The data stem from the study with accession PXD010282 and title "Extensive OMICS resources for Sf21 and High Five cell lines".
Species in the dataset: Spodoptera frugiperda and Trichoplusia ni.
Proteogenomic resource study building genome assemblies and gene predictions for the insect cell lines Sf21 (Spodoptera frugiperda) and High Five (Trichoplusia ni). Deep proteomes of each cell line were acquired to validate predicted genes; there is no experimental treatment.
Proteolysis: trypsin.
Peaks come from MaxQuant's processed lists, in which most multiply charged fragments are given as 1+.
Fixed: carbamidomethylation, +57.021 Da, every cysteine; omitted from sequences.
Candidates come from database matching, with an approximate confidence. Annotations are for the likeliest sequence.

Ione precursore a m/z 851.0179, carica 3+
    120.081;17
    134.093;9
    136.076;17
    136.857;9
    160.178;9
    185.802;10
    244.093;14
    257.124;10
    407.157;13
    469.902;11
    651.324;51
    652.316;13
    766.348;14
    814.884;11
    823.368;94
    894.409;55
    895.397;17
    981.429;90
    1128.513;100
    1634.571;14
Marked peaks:
651.324: y5
766.348: y6
823.368: y7
894.409: y8
981.429: y9
1128.513: y10
407.157: b3
244.093: DQ internal
257.124: QQ internal
120.081: F immonium
136.076: Y immonium
Peptide: YDQATDDWGDQQFSAGDSNFQR (prob. 90%)
Chemical formula: C108H147N31O42 | Calculated mass: 2550.0320 Da | Share of listed intensity explained: 82% | Bonds covered: 7 of 21 | Observed mass: 2550.032 Da | Order not fixed by the main ion series: Y1-Q3, A4-Q12, S18-R22